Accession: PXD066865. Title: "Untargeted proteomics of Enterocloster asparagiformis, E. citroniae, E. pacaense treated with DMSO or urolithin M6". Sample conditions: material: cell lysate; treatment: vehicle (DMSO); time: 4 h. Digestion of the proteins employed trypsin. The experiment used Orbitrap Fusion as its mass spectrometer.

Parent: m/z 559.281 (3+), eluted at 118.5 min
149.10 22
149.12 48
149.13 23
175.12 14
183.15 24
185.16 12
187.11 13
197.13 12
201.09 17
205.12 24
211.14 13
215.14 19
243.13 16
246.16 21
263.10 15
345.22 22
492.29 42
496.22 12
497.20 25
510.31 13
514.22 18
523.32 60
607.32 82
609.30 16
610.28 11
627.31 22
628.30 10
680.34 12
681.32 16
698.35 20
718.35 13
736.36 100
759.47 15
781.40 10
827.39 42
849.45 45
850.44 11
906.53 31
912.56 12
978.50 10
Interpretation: QQQEIAELEDFVAR, 0.99
PTMs: none; Formula: C72H114N20O26; Matched intensity: 63%; Bond coverage: 10 of 13; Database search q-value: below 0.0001; Observed mass: 1674.821 Da; Stretches of unproven order: Q1-E4
Peaks accounted for: y1 at 175.12, y2 at 246.16, y3 at 345.22, y4 at 492.29, y5 at 607.32, y6 at 736.36, y7 at 849.45, y8 at 978.50, b4 at 514.22, b5 at 627.31, b6 at 698.35, b7 at 827.39, y6-H2O at 718.35, b4-H2O at 496.22, b4-NH3 at 497.20, b5-H2O at 609.30, b5-NH3 at 610.28, b6-H2O at 680.34, b6-NH3 at 681.32, int. AE at 201.09, int. EI-CO at 215.14, int. EI at 243.13, int. DF at 263.10